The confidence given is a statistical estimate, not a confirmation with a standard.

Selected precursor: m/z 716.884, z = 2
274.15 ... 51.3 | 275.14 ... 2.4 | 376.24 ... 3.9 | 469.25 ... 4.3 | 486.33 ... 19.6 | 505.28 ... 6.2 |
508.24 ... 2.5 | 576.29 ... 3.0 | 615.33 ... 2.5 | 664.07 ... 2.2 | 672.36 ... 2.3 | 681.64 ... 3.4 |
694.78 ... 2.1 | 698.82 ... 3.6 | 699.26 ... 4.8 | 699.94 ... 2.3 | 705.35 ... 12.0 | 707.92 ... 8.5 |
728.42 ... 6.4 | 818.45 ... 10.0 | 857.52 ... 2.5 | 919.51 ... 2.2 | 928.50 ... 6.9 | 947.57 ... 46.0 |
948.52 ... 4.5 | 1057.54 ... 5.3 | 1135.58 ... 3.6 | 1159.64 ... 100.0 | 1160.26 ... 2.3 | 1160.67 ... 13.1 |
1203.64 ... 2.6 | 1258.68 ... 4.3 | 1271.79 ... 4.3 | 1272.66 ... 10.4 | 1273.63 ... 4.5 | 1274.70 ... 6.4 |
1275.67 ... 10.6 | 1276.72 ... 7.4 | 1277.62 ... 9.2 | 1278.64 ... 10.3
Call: (+304.21)-AEAEIEPDVR, near certain
Mods: a TMTpro tag on the N-terminus
Formula: C55[13C]7H102N14[15N]2O22
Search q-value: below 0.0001
Protein: Putative epoxide hydrolase (KY5_0927c, A0A291Q382)
Protein positions: 167-176
Organism: Streptomyces formicae
Measured neutral mass: 1431.753 Da
Residues the ladder does not order: P7-D8
Labelled peaks:
y2: 274.15
b1: 376.24
y4-NH3: 469.25
y4: 486.33
b2: 505.28
b3: 576.29
y5: 615.33
b4: 705.35
precursor-H2O^2+: 707.92
y6: 728.42
b5: 818.45
y7: 857.52
a6: 919.51
y8: 928.50
b6: 947.57
b6 isotope: 948.52
y9: 1057.54
b8: 1159.64
b9: 1258.68

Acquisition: The analysed material came from Streptomyces formicae. Recorded for this sample: material: whole-cell biomass; medium: SFM agar; time: 5 days growth. Proteins were digested with trypsin. MS instrument: Orbitrap Eclipse | fragmentation: CID. Fragments were measured at unit resolution, so match them within 0.5 m/z.